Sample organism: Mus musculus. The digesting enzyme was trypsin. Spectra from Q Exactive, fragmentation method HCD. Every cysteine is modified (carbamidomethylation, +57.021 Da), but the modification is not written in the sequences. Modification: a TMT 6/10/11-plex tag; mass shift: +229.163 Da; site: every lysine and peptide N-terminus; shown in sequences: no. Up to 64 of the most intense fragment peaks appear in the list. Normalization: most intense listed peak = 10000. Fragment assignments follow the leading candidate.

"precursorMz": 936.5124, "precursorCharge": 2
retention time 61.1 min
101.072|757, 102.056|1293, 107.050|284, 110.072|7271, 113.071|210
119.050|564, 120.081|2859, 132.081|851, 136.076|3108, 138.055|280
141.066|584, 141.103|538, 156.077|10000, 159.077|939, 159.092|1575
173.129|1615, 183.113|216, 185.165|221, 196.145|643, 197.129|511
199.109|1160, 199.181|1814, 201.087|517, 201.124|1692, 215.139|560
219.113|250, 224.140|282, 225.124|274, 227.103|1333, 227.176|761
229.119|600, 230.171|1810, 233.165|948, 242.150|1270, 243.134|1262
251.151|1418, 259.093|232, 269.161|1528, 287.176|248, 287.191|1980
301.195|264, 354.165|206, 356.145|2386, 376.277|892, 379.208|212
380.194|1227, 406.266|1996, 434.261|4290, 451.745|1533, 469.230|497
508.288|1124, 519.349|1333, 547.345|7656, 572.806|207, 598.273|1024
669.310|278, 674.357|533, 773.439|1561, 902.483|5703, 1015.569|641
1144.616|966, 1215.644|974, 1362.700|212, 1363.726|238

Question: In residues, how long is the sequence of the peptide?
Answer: The peptide is 14 residues long.

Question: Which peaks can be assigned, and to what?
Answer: 156.077 y1 +H; 269.161 y2 +L; 287.191 b1 +G; 434.261 b2 +F; 547.345 b3 +I; 773.439 b5 +PE; 902.483 b6 +E; 1015.569 b7 +L; 1144.616 b8 +E; 1215.644 b9 +A; 251.151 y2-H2O; 379.208 y3-H2O; 380.194 y3-NH3; 406.266 a2; 519.349 a3; 199.109 PE-CO internal; 201.087 EA internal; 215.139 EL-CO internal; 219.113 AF internal; 225.124 EL-H2O internal; 227.103 PE internal; 242.150 IQ internal; 243.134 EL internal; 259.093 EE internal; 356.145 PEE internal; 469.230 IPEE internal; 598.273 PEELE internal; 669.310 PEELEA internal; 101.072 Imm-Q; 102.056 Imm-E; 110.072 Imm-H; 120.081 Imm-F; 230.171 tag ion

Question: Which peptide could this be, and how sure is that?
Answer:
- GFIPEELEAFIQLH [secure]

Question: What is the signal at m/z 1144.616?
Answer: mz=1144.616; ion=b8; description=the first 8 residues (GFIPEELE), charge 1+

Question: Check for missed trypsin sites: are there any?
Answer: No missed sites.